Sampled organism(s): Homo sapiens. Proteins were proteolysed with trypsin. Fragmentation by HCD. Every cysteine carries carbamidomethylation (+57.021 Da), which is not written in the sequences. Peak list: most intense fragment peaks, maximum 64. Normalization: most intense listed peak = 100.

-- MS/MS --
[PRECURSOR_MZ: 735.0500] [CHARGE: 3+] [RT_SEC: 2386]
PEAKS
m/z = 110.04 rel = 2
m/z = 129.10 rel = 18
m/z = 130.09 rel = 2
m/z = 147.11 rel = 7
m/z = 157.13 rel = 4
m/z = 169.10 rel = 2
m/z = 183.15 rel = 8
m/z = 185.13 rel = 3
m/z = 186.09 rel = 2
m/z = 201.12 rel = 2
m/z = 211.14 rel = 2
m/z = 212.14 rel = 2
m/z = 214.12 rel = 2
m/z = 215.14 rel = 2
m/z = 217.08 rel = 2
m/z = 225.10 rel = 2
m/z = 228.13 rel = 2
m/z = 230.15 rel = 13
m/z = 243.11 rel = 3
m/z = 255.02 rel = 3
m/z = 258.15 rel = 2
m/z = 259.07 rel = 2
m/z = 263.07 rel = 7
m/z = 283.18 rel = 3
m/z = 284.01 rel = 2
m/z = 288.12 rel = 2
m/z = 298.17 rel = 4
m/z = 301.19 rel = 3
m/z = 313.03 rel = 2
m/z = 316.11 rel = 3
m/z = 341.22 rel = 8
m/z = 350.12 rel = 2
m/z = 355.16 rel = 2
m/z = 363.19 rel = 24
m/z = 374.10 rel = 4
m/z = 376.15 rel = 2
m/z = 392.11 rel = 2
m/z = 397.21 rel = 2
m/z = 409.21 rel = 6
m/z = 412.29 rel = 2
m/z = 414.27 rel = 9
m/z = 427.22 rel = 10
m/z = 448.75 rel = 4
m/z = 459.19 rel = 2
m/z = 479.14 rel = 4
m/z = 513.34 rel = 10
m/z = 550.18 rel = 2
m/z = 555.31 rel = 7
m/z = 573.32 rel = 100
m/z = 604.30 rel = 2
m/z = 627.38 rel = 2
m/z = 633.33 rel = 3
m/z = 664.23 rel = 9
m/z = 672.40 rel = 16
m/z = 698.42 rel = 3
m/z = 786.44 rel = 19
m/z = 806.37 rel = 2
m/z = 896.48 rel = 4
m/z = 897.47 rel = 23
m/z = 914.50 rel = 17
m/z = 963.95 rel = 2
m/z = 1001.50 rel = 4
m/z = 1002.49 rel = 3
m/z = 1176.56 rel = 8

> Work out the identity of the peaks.
| m/z | ion |
|---|---|
| 147.11 | y1 |
| 363.19 | y3 |
| 573.32 | y5 |
| 672.40 | y6 |
| 786.44 | y7 |
| 230.15 | b2 |
| 301.19 | b3 |
| 414.27 | b4 |
| 513.34 | b5 |
| 698.42 | b7 |
| 914.50 | b9 |
| 1176.56 | b11 |
| 129.10 | y1-H2O |
| 130.09 | y1-NH3 |
| 258.15 | y2-H2O |
| 555.31 | y5-H2O |
| 212.14 | b2-H2O |
| 283.18 | b3-H2O |
| 896.48 | b9-H2O |
| 897.47 | b9-NH3 |
| 448.75 | b9-H2O^2 |
| 157.13 | internal AI-CO |
| 183.15 | internal PL-CO |
| 185.13 | internal AI |
| 186.09 | internal NA |
| 201.12 | internal LS |
| 211.14 | internal PL |
| 214.12 | internal VN |
| 217.08 | internal SE |
| 243.11 | internal QN |
| 263.07 | internal M[Oxidation]D |
| 288.12 | internal ASE |
| 298.17 | internal PLS |
| 374.10 | internal EM[Oxidation]D-H2O |
| 376.15 | internal M[Oxidation]DI |
| 392.11 | internal EM[Oxidation]D |
| 412.29 | internal KAIV |
| 427.22 | internal PLSE |
| 479.14 | internal SEM[Oxidation]D |

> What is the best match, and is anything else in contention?
TKAIVNASEM[Oxidation]DIQNVPLSEK 99%

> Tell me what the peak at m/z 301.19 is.
Ion: b3. m/z: 301.19. Corresponds to the first 3 residues (TKA), charge 1+.

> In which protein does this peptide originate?
Protein Mis18-beta (OIP5, O43482), residues 176 to 195.

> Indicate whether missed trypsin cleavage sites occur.
Missed sites: 1, after K2.

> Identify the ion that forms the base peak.
m/z 573.32 represents y5, namely the last 5 residues (PLSEK), charge 1+.